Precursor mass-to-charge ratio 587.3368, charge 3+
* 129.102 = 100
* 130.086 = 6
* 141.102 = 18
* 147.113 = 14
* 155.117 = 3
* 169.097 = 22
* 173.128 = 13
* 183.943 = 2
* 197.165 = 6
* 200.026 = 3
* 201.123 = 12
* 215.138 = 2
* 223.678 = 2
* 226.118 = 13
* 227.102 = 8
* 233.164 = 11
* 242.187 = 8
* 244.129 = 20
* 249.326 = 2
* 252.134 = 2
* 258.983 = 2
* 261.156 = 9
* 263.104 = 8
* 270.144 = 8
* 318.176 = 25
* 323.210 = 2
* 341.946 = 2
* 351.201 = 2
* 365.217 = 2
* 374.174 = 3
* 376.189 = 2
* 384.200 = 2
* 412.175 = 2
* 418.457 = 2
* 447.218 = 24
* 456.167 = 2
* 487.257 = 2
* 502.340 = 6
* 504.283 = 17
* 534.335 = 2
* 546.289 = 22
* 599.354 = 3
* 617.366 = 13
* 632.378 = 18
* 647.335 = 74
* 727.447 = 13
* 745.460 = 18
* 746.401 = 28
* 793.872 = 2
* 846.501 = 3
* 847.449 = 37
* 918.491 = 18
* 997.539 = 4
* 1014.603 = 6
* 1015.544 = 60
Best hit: KDFLKLPATVTVEGNK
Certainty: confident
Alternatives: -
Calculated mass: 1758.9880 Da | Intensity explained: 91% | Cleavages seen: 13 of 15 | From protein: Large ribosomal subunit protein uL6 (rpl6p, A0A060HGG4) | Observed mass: 1758.989 Da
Peak labels: y1-H2O at 129.10; y1-NH3 at 130.09; internal PA-CO at 141.10; y1 at 147.11; internal PA at 169.10; internal TV-CO at 173.13; internal TV at 201.12; b2-H2O at 226.12; b2-NH3 at 227.10; internal LK at 242.19; b2 at 244.13; internal PAT-H2O at 252.13; y2 at 261.16; internal DF at 263.10; internal PAT at 270.14; y3 at 318.18; b3-NH3 at 374.17; internal DFL at 376.19; y4 at 447.22; b4-NH3 at 487.26; internal FLKL at 502.34; b4 at 504.28; y5 at 546.29; b11-NH3(2+) at 599.35; b5 at 632.38; y6 at 647.34; b6-H2O at 727.45; b6 at 745.46; y7 at 746.40; y8 at 847.45; y9 at 918.49; y10-H2O at 997.54; b9 at 1014.60; y10 at 1015.54

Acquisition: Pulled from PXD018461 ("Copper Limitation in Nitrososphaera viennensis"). In terms of species, the sample is from Nitrososphaera viennensis EN76. Digestion protease: trypsin. Source instrument: Q Exactive Plus. These are deconvoluted peaks, so an ion of higher charge, the precursor included, can appear at its 1+ m/z.